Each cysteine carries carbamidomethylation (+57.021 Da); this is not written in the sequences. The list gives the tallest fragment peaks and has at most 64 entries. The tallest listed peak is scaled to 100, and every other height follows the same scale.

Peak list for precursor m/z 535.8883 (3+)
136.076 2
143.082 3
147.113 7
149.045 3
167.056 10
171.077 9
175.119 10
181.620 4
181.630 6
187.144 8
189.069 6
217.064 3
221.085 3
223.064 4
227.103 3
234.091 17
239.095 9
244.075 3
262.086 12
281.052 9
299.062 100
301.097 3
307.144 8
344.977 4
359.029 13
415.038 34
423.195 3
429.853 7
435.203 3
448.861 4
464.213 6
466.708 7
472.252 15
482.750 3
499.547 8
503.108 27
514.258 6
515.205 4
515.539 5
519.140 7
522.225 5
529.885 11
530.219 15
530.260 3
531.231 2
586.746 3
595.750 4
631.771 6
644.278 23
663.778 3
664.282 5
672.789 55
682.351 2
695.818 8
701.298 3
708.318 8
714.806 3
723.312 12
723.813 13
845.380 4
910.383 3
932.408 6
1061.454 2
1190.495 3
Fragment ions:
147.113: y1 +K
307.144: y2 +C
435.203: y3 +Q
708.318: y5 +CL
845.380: y6 +H
423.195: y6 2+
932.408: y7 +S
466.708: y7 2+
1061.454: y8 +E
531.231: y8 2+
1190.495: y9 +E
595.750: y9 2+
644.278: y10 2+ +P
429.853: y10 3+
672.789: y11 2+ +G
448.861: y11 3+
723.312: y12 2+ +T
262.086: b2 +CT
522.225: y8-H2O 2+
586.746: y9-H2O 2+
663.778: y11-H2O 2+
664.282: y11-NH3 2+
714.806: y12-NH3 2+
244.075: b2-H2O
301.097: b3-H2O
234.091: a2
529.885: parent-H2O 3+
530.219: parent-H2O 3+ 13C
723.813: y12 2+ 13C
Peptide call: CTGPEESHCLQCK
Estimated confidence: 0.99
Calculated monoisotopic mass: 1604.6381 Da
Precursor mass error: +3.1 ppm
Intensity explained: 42%
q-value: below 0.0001
Taxon: Cricetulus griseus
Neutral mass: 1604.643 Da
Order not fixed by the main ion series: C9-L10

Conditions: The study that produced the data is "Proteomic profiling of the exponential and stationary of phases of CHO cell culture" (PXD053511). The biological source of the sample is Cricetulus griseus. Cells treated briefly with cycloheximide, pelleted, RIPA lysis with sonication, semi-automated SP3 tryptic digestion; nano-LC C18 (50 cm PepMap) 140 min gradient, Orbitrap Eclipse positive-mode DDA with HCD, Orbitrap MS2. Recorded for this sample: strain: CHO-K1GS (non-antibody producing); material: cell pellet; medium: CD FortiCHO with 4 mM L-glutamine; treatment: cycloheximide before harvest; dose: 100 µg/ml for 5 min; time: 96 h (exponential phase). The digest was prepared with trypsin. Instrument = Orbitrap Eclipse; fragmentation = HCD.